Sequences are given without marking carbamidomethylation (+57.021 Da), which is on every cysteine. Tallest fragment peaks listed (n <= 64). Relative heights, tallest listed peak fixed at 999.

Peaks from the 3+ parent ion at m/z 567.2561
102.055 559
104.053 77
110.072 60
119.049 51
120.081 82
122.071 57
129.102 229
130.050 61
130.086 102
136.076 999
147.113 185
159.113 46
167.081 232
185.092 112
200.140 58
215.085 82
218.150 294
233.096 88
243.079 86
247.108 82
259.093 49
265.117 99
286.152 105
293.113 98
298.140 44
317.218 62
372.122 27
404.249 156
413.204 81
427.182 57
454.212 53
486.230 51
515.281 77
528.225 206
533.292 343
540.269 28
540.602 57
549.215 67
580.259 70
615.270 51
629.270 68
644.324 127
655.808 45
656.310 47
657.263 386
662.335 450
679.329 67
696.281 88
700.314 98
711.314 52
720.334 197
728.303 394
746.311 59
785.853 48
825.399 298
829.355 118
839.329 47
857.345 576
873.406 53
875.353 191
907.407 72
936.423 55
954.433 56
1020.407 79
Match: EMEREAEYEESVAK 0.99
Formula: C70H110N18O29S | Bond coverage: 11 of 13 | Precursor neutral mass: 1698.746 Da | Residues whose order the peaks leave open: R4-A6
Peak labels: 102.06: a1, 104.05: immonium M, 129.10: y1-H2O, 130.09: y1-NH3, 136.08: immonium Y, 147.11: y1, 159.11: y3²⁺, 200.14: y2-H2O, 218.15: y2, 233.10: a2, 243.08: b2-H2O, 259.09: int. EE, 265.12: int. EY-CO, 286.15: int. ER, 293.11: int. EY, 317.22: y3, 372.12: b3-H2O, 404.25: y4, 413.20: y7²⁺, 486.23: int. EREA, 515.28: y5-H2O, 528.23: b4-H2O, 533.29: y5, 644.32: y6-H2O, 655.81: y11²⁺, 656.31: y11²⁺+i, 657.26: b5-H2O, 662.34: y6, 720.33: y12²⁺, 728.30: b6-H2O, 746.31: b6, 785.85: y13²⁺, 825.40: y7, 857.35: b7-H2O, 875.35: b7, 936.42: y8-H2O, 954.43: y8, 1020.41: b8-H2O

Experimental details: The sample derives from Homo sapiens. Experimental condition: method: Q Exactive, LC-MS/MS. Proteins were digested with trypsin. The data were collected using HCD fragmentation.